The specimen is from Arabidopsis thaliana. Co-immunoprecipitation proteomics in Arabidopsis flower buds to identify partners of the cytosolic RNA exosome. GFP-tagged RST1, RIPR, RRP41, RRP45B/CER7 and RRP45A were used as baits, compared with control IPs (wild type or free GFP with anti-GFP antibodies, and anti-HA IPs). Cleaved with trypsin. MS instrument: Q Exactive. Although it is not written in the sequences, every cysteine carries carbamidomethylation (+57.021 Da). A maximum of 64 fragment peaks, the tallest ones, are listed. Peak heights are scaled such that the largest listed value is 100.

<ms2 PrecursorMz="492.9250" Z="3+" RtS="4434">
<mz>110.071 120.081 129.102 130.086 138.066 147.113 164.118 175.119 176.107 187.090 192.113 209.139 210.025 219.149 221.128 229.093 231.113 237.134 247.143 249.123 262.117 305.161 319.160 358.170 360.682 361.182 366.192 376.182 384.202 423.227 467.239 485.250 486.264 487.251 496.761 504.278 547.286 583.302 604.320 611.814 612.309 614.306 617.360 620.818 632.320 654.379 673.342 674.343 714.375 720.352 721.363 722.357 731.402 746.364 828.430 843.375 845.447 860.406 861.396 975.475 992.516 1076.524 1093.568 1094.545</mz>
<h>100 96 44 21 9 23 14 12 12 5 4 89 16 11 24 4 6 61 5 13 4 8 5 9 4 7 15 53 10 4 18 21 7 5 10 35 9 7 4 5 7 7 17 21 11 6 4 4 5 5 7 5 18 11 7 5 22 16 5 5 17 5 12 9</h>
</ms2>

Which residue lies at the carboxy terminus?
K, that is, lysine.

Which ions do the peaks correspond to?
{"H immonium": 110.071, "F immonium": 120.081, "y1-H2O": 129.102, "y1-NH3": 130.086, "y1": 147.113, "a2": 209.139, "int(VF-CO)": 219.149, "int(FT-CO)": 221.128, "int(NN)": 229.093, "int(FT-H2O)": 231.113, "b2": 237.134, "int(VF)": 247.143, "int(FT)": 249.123, "int(FN)": 262.117, "y3": 319.160, "y4-H2O": 358.170, "b3-H2O": 366.192, "y4": 376.182, "b3": 384.202, "y8^2": 423.227, "b4-H2O": 467.239, "b4": 485.250, "y5-H2O": 486.264, "b8^2": 487.251, "y9^2": 496.761, "y5": 504.278, "y10^2": 547.286, "a5": 604.320, "y11-H2O^2": 611.814, "y11-NH3^2": 612.309, "b5-H2O": 614.306, "y6": 617.360, "y11^2": 620.818, "b5": 632.320, "y7-NH3": 714.375, "y7": 731.402, "b6": 746.364, "b7-NH3": 843.375, "y8": 845.447, "b7": 860.406, "y9": 992.516, "y10": 1093.568}

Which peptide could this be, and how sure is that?
HVFTFNNLKGGDK, 99%

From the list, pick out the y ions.
y1, y3, y4, y5, y6, y7, y8, y9, y10 and y11.